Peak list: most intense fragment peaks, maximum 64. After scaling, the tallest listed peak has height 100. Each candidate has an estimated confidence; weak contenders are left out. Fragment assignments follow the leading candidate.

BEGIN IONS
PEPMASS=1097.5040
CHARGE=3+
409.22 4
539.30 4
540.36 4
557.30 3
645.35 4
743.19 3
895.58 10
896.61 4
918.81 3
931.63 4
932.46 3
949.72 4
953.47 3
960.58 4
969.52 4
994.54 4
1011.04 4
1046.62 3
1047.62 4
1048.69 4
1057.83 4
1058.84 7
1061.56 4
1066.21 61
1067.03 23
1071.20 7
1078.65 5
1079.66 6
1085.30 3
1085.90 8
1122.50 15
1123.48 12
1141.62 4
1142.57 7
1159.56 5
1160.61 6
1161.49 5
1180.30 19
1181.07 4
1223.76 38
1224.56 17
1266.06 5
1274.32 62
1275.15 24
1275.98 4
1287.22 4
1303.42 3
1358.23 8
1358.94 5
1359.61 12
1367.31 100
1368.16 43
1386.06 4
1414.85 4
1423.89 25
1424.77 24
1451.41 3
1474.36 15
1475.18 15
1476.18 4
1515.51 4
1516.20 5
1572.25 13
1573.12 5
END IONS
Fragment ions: {"y25^2": 1367.31, "y24^2": 1274.32, "y20^2": 1066.21, "y23^2": 1223.76, "y26^2": 1423.89, "y22^2": 1180.30, "y21^2 or b21^2": 1122.50, "y27^2": 1474.36, "b29^2": 1572.25, "y17^2": 895.58, "b10-NH3": 1142.57, "b10": 1159.56, "b8": 931.63, "b5-H2O": 539.30, "b10-H2O": 1141.62, "y12^2": 645.35, "b26^2": 1386.06, "y9": 1047.62, "b9": 1046.62, "b5": 557.30, "b8+i": 932.46}
Rank 1: DNLTLWTSDLPEDGGEEQGKGESLKAEENQ selected as M+1
Confidence: strong
PTMs: none; Elemental formula: C137H213N37O57; Monoisotopic mass: 3288.4906 Da; From protein: 14-3-3 domain-containing protein (KP509_31G032200, A0A8T2QWU1); Protein's organism: Ceratopteris richardii; Order not fixed by the main ion series: D1-L3, P11-D13, G14-Q18, G19-G21, E22-A26, E27-N29

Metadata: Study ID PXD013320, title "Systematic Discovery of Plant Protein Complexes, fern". The analysed material came from Ceratopteris richardii. Cleaved with trypsin. Run on Orbitrap Fusion. Fragment masses are of low resolution, good to about 0.5 m/z.